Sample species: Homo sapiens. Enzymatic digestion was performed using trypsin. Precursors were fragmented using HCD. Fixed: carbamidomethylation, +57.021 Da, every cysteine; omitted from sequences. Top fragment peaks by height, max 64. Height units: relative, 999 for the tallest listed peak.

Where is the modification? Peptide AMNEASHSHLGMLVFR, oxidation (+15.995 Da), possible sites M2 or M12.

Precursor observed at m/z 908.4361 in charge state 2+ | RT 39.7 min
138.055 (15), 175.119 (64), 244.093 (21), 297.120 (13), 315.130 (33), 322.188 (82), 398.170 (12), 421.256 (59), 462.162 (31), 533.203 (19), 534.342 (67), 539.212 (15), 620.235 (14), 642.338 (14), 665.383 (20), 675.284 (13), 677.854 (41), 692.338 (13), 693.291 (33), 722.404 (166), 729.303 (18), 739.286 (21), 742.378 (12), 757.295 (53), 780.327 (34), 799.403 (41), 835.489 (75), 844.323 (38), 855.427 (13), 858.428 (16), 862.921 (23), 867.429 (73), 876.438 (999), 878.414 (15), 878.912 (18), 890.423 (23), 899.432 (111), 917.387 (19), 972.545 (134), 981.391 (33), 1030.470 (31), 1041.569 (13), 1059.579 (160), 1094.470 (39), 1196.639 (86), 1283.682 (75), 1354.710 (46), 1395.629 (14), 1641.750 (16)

Modification site M2, peptide AM[Oxidation]NEASHSHLGMLVFR. Modification at M2 explains y6 at 722.404, y8 at 972.545 and y9 at 1059.579; modification at M12 does not.

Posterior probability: 0.99
Peak assignments:
y1 +R: 175.12
y2 +F: 322.19
y3 +V: 421.26
y4 +L: 534.34
y5 +M: 665.38
y6 +G: 722.40
y7 +L: 835.49
y8 +H: 972.55
y9 +S: 1059.58
y10 +H: 1196.64
y11 +S: 1283.68
y11^2: 642.34
y12 +A: 1354.71
y12^2: 677.85
y13^2 +E: 742.38
y14^2 +N: 799.40
b4: 462.16
b5 +A: 533.20
b6 +S: 620.24
b7 +H: 757.30
b8 +S: 844.32
b9 +H: 981.39
b10 +L: 1094.47
b13 +GML: 1395.63
b15 +VF: 1641.75
y9-H2O: 1041.57
b4-CH4SO: 398.17
b7-CH4SO: 693.29
b7-H2O: 739.29
b8-CH4SO: 780.33
b9-CH4SO: 917.39
b10-CH4SO: 1030.47
a7: 729.30
prec-CH4SO^2: 876.44
prec-H2O^2: 899.43
int(NE): 244.09
int(NEA-H2O): 297.12
int(NEA): 315.13